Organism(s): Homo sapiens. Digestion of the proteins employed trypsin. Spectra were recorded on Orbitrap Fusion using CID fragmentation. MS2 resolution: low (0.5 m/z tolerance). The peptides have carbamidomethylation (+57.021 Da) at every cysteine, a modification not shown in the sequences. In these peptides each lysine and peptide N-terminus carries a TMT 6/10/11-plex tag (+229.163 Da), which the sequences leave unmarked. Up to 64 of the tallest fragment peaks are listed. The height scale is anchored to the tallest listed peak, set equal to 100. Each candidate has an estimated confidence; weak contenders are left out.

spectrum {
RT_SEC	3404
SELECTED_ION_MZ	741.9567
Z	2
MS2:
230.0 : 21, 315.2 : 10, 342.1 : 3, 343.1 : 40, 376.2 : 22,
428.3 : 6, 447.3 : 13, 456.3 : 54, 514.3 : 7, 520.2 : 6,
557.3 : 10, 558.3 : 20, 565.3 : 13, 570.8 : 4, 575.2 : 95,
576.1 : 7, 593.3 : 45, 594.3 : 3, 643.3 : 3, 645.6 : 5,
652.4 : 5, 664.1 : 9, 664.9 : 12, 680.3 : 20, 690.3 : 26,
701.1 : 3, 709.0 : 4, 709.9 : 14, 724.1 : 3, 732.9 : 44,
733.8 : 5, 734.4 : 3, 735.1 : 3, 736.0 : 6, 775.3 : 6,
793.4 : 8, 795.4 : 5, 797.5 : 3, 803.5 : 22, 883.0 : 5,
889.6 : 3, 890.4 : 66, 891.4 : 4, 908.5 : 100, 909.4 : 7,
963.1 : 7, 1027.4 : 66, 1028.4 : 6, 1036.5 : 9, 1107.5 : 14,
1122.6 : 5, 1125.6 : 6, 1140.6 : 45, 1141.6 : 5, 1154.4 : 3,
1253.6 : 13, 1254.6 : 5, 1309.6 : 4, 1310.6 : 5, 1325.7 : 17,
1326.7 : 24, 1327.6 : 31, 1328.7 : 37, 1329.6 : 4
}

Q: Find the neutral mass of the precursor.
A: Result 1481.899 Da; calc: (m/z − 1.00728) × 2.

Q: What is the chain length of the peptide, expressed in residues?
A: Residues: 9.

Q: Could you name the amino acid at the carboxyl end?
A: Lysine, written K.

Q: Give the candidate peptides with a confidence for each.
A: LLHSLDQAK (0.99)

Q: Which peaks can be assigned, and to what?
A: a1 315.2, b1 343.1, y1 376.2, a2 428.3, y2 447.3, b2 456.3, y7++ 514.3, y3-H2O 557.3, y3-NH3 558.3, a3 565.3, y8++ 570.8, y3 575.2, y3 M+1 576.1, b3 593.3, b3 M+1 594.3, a4 652.4, b4 680.3, y4 690.3, precursor-H2O++ 732.9, b5 793.4, y5 803.5, y6 890.4, y6 M+1 891.4, b6 908.5, b6 M+1 909.4, y7 1027.4, y7 M+1 1028.4, b7 1036.5, b8 1107.5, y8-H2O 1122.6, y8 1140.6, y8 M+1 1141.6

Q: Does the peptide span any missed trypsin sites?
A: None were missed.